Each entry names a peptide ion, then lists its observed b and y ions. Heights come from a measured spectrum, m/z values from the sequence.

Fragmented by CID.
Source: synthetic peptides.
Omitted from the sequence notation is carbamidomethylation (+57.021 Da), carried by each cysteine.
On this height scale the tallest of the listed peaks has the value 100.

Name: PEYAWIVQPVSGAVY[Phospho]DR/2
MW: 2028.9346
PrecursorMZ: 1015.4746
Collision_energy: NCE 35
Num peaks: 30
390.166 4 b_3
461.203 5 b_4
522.232 2 y_9²⁺
533.176 8 y_3
632.244 5 y_4
647.282 17 b_5
692.337 2 y_12²⁺
703.281 3 y_5
760.366 39 b_6
785.377 1 y_13²⁺
820.895 1 y_14²⁺
847.335 12 y_7
859.435 35 b_7
902.427 7 y_15²⁺
946.403 8 y_8
966.948 25 y_16²⁺
987.493 62 b_8
1043.456 100 y_9
1084.546 2 b_9
1171.514 4 y_10
1183.615 8 b_10
1270.647 51 b_11
1327.668 2 b_12
1383.667 24 y_12
1398.705 3 b_13
1497.774 8 b_14
1569.746 12 y_13
1640.783 4 y_14
1740.803 1 b_15
1855.830 5 b_16

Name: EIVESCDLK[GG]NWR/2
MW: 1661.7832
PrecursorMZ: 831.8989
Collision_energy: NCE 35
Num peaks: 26
243.134 7 b_2
342.202 9 b_3
361.198 38 y_2
471.245 18 b_4
473.249 6 y_6²⁺
475.241 100 y_3
553.264 3 y_7²⁺
558.277 10 b_5
594.782 1 b_9²⁺
596.780 53 y_8²⁺
651.803 11 b_10²⁺
661.301 46 y_9²⁺
710.836 69 y_10²⁺
717.379 93 y_4
718.308 55 b_6
744.843 8 b_11²⁺
767.378 18 y_11²⁺
945.490 49 y_6
946.419 46 b_8
1105.521 45 y_7
1188.557 41 b_9
1192.553 83 y_8
1302.599 15 b_10
1321.595 48 y_9
1420.664 8 y_10
1488.679 14 b_11

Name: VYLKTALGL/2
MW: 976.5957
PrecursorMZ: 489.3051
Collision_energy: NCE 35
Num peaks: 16
189.123 8 y_2
263.139 36 b_2
302.207 4 y_3
358.239 3 y_7²⁺
373.245 1 y_4
376.223 10 b_3
423.758 10 b_8²⁺
439.771 3 y_8²⁺
474.292 6 y_5
504.318 1 b_4
602.387 21 y_6
676.403 5 b_6
715.471 100 y_7
789.487 18 b_7
846.508 9 b_8
878.535 5 y_8

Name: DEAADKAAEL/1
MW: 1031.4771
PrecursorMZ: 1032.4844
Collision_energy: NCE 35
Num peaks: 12
316.114 4 b_3
387.151 6 b_4
502.178 17 b_5
531.314 11 y_5
630.273 20 b_6
646.341 12 y_6
701.310 54 b_7
717.378 7 y_7
772.347 62 b_8
788.415 20 y_8
901.390 100 b_9
917.457 30 y_9

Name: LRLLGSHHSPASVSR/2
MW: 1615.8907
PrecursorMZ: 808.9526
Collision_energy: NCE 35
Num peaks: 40
262.151 5 y_2
270.192 17 b_2
361.219 5 y_3
383.277 10 b_3
389.240 3 b_7²⁺
420.720 3 y_8²⁺
448.251 12 y_4
457.770 12 b_8²⁺
489.249 5 y_9²⁺
496.361 12 b_4
501.286 24 b_9²⁺
519.289 8 y_5
532.765 5 y_10²⁺
549.812 7 b_10²⁺
553.382 12 b_5
561.276 12 y_11²⁺
585.331 25 b_11²⁺
616.341 93 y_6
617.818 27 y_12²⁺
628.847 12 b_12²⁺
640.414 17 b_6
674.360 27 y_13²⁺
678.381 15 b_13²⁺
703.373 97 y_7
721.897 22 b_14²⁺
752.411 19 y_14²⁺
777.473 78 b_7
840.432 100 y_8
914.532 68 b_8
977.491 42 y_9
1001.564 53 b_9
1064.523 24 y_10
1098.617 3 b_10
1121.545 47 y_11
1169.654 10 b_11
1234.629 24 y_12
1256.686 3 b_12
1347.713 56 y_13
1355.754 10 b_13
1442.786 15 b_14

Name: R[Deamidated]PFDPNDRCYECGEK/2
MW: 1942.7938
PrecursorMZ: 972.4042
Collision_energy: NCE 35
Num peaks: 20
493.208 6 y_4
500.236 30 b_8²⁺
517.241 12 b_4
622.250 2 y_5
714.288 100 y_11²⁺
771.801 14 y_12²⁺
785.313 2 y_6
843.363 4 b_7
845.335 56 y_13²⁺
893.862 94 y_14²⁺
899.351 9 b_14²⁺
945.344 8 y_7
1101.445 35 y_8
1159.495 2 b_9
1216.472 1 y_9
1427.568 84 y_11
1451.601 2 b_11
1542.595 2 y_12
1611.631 1 b_12
1689.663 1 y_13

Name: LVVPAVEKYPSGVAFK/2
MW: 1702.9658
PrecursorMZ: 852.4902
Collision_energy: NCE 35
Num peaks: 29
294.181 2 y_2
365.218 2 y_3
464.287 3 y_4
480.318 2 b_5
579.386 4 b_6
592.340 1 b_11²⁺
608.340 2 y_6
612.835 3 y_11²⁺
648.353 12 y_12²⁺
670.385 3 b_13²⁺
696.880 100 y_13²⁺
705.393 12 y_7
708.429 2 b_7
746.414 31 y_14²⁺
779.437 3 b_15²⁺
795.948 4 y_15²⁺
836.524 7 b_8
868.456 12 y_8
996.551 8 y_9
999.587 6 b_9
1125.594 13 y_10
1183.672 2 b_11
1224.662 2 y_11
1295.699 3 y_12
1339.762 1 b_13
1392.752 24 y_13
1410.799 2 b_14
1491.821 1 y_14
1557.868 2 b_15

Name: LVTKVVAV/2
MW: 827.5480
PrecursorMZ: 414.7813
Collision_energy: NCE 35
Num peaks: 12
189.123 7 y_2
213.160 34 b_2
288.192 1 y_3
314.207 2 b_3
356.242 5 b_7²⁺
387.260 1 y_4
515.355 2 y_5
541.371 2 b_5
616.403 100 y_6
640.439 12 b_6
711.476 19 b_7
715.471 2 y_7

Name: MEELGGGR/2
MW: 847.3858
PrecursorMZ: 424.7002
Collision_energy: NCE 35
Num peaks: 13
175.119 4 y_1
232.140 2 y_2
261.090 56 b_2
289.162 9 y_3
346.183 58 y_4
359.180 4 y_7²⁺
390.133 30 b_3
459.267 31 y_5
503.217 24 b_4
560.238 4 b_5
588.310 100 y_6
674.281 3 b_7
717.353 23 y_7

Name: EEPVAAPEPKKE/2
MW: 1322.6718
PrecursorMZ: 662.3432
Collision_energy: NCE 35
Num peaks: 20
259.092 3 b_2
276.155 5 y_2
356.145 2 b_3
435.240 1 y_8²⁺
484.774 3 y_9²⁺
501.303 16 y_4
526.251 8 b_5
533.301 100 y_10²⁺
588.817 12 b_11²⁺
597.288 17 b_6
597.822 15 y_11²⁺
630.346 68 y_5
727.398 33 y_6
798.436 15 y_7
823.383 5 b_8
869.473 15 y_8
920.436 1 b_9
968.541 2 y_9
1048.531 4 b_10
1065.594 8 y_10

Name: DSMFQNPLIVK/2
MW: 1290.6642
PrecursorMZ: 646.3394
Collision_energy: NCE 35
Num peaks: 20
203.066 1 b_2
246.181 42 y_2
334.107 20 b_3
359.265 26 y_3
472.349 4 y_4
479.790 13 y_8²⁺
481.175 35 b_4
545.310 50 y_9²⁺
569.402 46 y_5
588.826 3 y_10²⁺
609.234 30 b_5
683.445 80 y_6
723.277 20 b_6
811.504 100 y_7
820.329 3 b_7
933.413 33 b_8
958.572 80 y_8
1046.498 72 b_9
1089.613 6 y_9
1145.566 46 b_10